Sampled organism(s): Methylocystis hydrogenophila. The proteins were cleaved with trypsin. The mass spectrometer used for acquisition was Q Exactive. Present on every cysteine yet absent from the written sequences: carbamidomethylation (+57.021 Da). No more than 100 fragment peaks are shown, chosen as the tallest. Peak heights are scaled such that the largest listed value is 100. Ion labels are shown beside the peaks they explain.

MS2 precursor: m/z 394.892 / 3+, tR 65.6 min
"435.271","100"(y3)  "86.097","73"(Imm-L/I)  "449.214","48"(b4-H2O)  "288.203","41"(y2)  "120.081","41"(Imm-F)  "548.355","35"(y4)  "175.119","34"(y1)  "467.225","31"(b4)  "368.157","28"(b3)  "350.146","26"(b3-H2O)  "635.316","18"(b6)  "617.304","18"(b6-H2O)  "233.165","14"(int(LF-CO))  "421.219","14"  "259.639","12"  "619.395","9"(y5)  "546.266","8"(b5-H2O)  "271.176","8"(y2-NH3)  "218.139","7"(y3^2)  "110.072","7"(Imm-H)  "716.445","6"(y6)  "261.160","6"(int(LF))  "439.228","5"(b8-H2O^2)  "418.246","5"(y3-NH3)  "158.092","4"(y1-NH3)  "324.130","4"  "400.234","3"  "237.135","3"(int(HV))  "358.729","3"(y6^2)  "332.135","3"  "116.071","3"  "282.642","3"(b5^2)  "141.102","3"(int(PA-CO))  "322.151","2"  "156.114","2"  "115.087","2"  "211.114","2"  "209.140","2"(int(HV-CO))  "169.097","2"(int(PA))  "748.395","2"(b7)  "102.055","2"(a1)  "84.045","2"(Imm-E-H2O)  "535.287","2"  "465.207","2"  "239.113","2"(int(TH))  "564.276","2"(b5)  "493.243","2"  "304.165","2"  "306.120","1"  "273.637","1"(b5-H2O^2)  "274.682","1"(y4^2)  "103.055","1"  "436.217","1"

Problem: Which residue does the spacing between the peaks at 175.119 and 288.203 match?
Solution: Measured gap 113.084 versus residue mass 113.084: a match to leucine or isoleucine (L/I).

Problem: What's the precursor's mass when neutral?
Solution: First m/z − 1.00728, then × 3: 1181.654 Da.

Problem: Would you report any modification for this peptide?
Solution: The answer is no.

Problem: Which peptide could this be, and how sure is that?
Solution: {"ETHVPALFLR": 0.99}